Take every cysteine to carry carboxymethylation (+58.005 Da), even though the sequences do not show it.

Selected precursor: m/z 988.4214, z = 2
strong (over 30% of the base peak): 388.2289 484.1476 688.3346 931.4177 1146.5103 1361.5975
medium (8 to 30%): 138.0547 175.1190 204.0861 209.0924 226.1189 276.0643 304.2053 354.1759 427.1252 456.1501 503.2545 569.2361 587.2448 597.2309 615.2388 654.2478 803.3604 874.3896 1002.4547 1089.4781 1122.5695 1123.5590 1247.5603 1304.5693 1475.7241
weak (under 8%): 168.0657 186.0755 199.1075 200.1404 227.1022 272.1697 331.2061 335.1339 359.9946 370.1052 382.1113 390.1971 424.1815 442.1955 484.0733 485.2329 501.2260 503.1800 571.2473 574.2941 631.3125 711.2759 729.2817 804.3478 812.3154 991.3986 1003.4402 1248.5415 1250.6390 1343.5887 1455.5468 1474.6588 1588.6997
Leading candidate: EPCGGLGGTGSAGADGGAN[Deamidated]GGVR (confident)
Monoisotopic mass: 1974.8337 Da | Error: -2.8 ppm | Bonds covered: 19 of 22 | Neutral mass: 1974.828 Da | Residues the ladder does not order: E1-P2, G21-V22
Fragment assignments: 175.1190 [y1+], 331.2061 [y3+], 388.2289 [y4+], 503.2545 [y5+], 574.2941 [y6+], 631.3125 [y7+], 688.3346 [y8+], 803.3604 [y9+], 874.3896 [y10+], 931.4177 [y11+], 1002.4547 [y12+], 1089.4781 [y13+], 1146.5103 [y14+], 1247.5603 [y15+], 1304.5693 [y16+], 1361.5975 [y17+], 1474.6588 [y18+], 1588.6997 [y20+], 227.1022 [b2+], 615.2388 [b6+], 729.2817 [b8+], 1343.5887 [y17-H2O+], 209.0924 [b2-H2O+], 370.1052 [b3-H2O+], 427.1252 [b4-H2O+], 484.1476 [b5-H2O+], 597.2309 [b6-H2O+], 654.2478 [b7-H2O+], 711.2759 [b8-H2O+], 812.3154 [b9-H2O+], 1455.5468 [b18-H2O+], 199.1075 [a2+], 587.2448 [a6+], 276.0643 [CGG internal]

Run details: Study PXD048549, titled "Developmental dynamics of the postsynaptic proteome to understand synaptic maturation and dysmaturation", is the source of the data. Species listed for the study: Callithrix jacchus and Mus musculus. The study tracks how the protein composition of the postsynaptic density changes during brain development in mice (2 to 12 weeks) and common marmosets (0 to 24 months) using label-free proteomics of purified postsynaptic density fractions. This dataset holds a single marmoset brain run, so it supports no within-dataset comparison. Digestion was done with trypsin. Instrument = Q Exactive HF-X; fragmentation = HCD.